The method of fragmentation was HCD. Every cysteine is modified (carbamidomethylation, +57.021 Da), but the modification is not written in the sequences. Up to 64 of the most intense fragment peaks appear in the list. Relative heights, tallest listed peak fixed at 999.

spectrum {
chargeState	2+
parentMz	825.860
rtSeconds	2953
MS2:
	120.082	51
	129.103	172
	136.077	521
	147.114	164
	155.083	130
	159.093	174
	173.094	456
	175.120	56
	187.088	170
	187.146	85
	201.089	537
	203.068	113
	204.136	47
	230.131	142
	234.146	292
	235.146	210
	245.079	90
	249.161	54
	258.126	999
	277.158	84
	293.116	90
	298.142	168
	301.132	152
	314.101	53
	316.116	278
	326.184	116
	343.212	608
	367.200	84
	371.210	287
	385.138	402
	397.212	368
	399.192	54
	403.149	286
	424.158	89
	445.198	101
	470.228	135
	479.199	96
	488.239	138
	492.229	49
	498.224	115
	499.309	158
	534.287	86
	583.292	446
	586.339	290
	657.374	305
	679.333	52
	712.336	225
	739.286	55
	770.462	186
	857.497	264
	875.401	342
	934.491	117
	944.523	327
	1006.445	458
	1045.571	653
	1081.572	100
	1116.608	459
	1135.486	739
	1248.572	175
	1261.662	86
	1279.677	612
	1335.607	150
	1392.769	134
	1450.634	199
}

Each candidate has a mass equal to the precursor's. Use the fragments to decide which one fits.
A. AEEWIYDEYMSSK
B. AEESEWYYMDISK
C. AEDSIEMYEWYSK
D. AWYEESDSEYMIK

C, sequence AEDSIEMYEWYSK. b and y ion matches: 5 for A, 4 for B, 14 for C and 2 for D.

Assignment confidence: almost certain, 99%
Peak identities:
- 129.103: y1-H2O
- 136.077: imm. Y
- 147.114: y1
- 159.093: imm. W
- 173.094: a2
- 201.089: b2
- 203.068: int(DS)
- 234.146: y2
- 245.079: int(ED)
- 293.116: int(YE)
- 316.116: b3
- 385.138: b4-H2O
- 397.212: y3
- 403.149: b4
- 424.158: int(EMY)
- 445.198: int(EDSI)
- 479.199: int(YEW)
- 498.224: b5-H2O
- 583.292: y4
- 712.336: y5
- 875.401: y6
- 1006.445: y7
- 1135.486: y8
- 1248.572: y9
- 1335.607: y10
- 1450.634: y11